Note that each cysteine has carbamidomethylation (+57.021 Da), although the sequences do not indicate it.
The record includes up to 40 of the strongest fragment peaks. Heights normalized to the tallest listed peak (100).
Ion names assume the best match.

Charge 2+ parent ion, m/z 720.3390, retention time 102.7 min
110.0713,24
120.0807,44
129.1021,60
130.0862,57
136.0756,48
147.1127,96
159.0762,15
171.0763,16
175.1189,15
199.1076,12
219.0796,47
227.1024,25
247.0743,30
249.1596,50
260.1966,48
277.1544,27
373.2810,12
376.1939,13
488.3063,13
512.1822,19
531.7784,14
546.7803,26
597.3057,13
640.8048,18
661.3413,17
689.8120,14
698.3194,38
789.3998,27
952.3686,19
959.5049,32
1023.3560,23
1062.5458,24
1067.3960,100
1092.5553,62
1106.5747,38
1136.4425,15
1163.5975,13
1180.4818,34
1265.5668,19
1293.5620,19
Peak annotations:
147.1127	y1 +K
260.1966	y2 +L
373.2810	y3 +I
488.3063	y4 +D
1092.5553	y9
546.7803	y9^2
597.3057	y10^2 +T
247.0743	b2 +DM
952.3686	b8
1067.3960	b9 +D
1180.4818	b10 +I
1293.5620	b11 +L
129.1021	y1-H2O
130.0862	y1-NH3
219.0796	a2
1265.5668	a11
199.1076	internal TP
227.1024	internal PE
Likeliest peptide: DMTPEQLDDILK with a sodium ion in place of a proton (+21.982 Da); the site is not settled 90%
Source protein: Sodium/potassium-transporting ATPase subunit alpha-1 (ATP1A1, Q08DA1) | Species: Bos taurus | Observed mass: 1438.663 Da

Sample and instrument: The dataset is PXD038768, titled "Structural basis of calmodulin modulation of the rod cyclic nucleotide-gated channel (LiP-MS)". The analysed material came from Bos taurus. Recorded for this sample: material: rod outer segment membranes. The protease here was trypsin. Acquisition: HCD on Orbitrap Exploris 480.